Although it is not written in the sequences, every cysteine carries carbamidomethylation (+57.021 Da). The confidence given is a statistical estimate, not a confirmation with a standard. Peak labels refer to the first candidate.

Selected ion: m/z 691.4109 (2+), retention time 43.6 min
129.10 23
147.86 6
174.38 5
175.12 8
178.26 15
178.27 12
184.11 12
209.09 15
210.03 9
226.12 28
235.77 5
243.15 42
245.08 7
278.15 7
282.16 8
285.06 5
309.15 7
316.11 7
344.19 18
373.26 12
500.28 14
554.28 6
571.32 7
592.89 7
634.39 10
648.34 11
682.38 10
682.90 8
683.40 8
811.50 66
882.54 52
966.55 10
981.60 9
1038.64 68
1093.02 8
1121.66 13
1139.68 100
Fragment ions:
175.12 → y1 +R
373.26 → y3 +VV
811.50 → y7
882.54 → y8 +A
1038.64 → y10 +GV
1139.68 → y11 +T
634.39 → y12 2+ +K
243.15 → b2 +NK
344.19 → b3 +T
500.28 → b5 +GV
571.32 → b6 +A
1121.66 → y11-H2O
226.12 → b2-NH3
682.90 → precursor-NH3 2+
683.40 → precursor-NH3 2+ M+1
Matches: {"NKTGVAPIIDVVR": "99%"}
PTMs: none | Calculated monoisotopic mass: 1380.8089 Da | Mass error: -1.2 ppm | Intensity explained: 69% | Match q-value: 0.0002 | From protein: Large ribosomal subunit protein uL15 (Rpl27a, P14115) | Location: 93-105 | Neutral mass: 1380.807 Da | Order not fixed by the main ion series: G4-V5, P7-D10

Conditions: This one is from Mus musculus. Recorded for this sample: material: testis; time: 4 weeks postnatal; extract: 80S ribosome (monosome) proteins. The peptides result from digestion with trypsin. Fragmentation: HCD; instrument: Orbitrap Fusion Lumos.